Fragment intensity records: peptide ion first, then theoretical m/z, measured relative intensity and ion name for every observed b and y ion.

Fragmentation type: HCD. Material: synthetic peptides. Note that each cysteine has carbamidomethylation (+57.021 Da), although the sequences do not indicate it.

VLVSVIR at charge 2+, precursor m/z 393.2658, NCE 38
175.119	48 (y1)
213.160	37 (b2)
288.203	9 (y2)
387.271	9 (y3)
474.303	68 (y4)
573.372	100 (y5)
686.456	25 (y6)

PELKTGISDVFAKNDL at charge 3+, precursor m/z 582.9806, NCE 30
132.102	30 (y1)
227.103	44 (b2)
247.129	8 (y2)
340.187	18 (b3)
354.190	17 (y6^2+)
361.172	9 (y3)
370.221	8 (b7^2+)
403.724	3 (y7^2+)
413.737	6 (b8^2+)
468.282	10 (b4)
471.251	100 (b9^2+)
489.267	38 (y4)
520.785	18 (b10^2+)
560.304	68 (y5)
569.329	8 (b5)
594.319	6 (b11^2+)
626.351	7 (b6)
629.838	5 (b12^2+)
693.885	3 (b13^2+)
704.378	8 (y13^2+)
707.372	84 (y6)
739.435	14 (b7)
750.906	5 (b14^2+)
760.920	16 (y14^2+)
806.441	15 (y7)
808.420	15 (b15^2+)
825.441	7 (y15^2+)
826.467	12 (b8)
921.468	9 (y8)
941.494	29 (b9)
1008.500	10 (y9)
1040.562	11 (b10)
1178.605	2 (y11)
1187.631	2 (b11)
1279.653	2 (y12)

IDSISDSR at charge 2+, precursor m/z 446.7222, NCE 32
175.119	10 (y1)
229.118	46 (b2)
262.151	89 (y2)
316.150	13 (b3)
377.178	6 (y3)
464.210	50 (y4)
577.294	16 (y5)
664.326	100 (y6)
779.353	81 (y7)

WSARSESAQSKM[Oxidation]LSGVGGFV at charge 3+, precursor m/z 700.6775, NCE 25
118.086	11 (y1)
265.155	19 (y2)
274.119	1 (b2)
322.176	2 (y3)
379.198	9 (y4)
478.266	1 (y5)
501.257	2 (b4)
502.233	4 (b9^2+)
535.287	3 (y6)
545.749	2 (b10^2+)
588.289	3 (b5)
622.320	3 (y7)
683.314	3 (b12^2+)
717.331	3 (b6)
739.856	9 (b13^2+)
783.372	9 (b14^2+)
804.363	3 (b7)
811.883	12 (b15^2+)
861.417	36 (b16^2+)
875.401	5 (b8)
889.928	13 (b17^2+)
918.439	100 (b18^2+)
991.973	30 (b19^2+)
1003.459	9 (b9)
1090.491	4 (b10)
1097.566	2 (y11)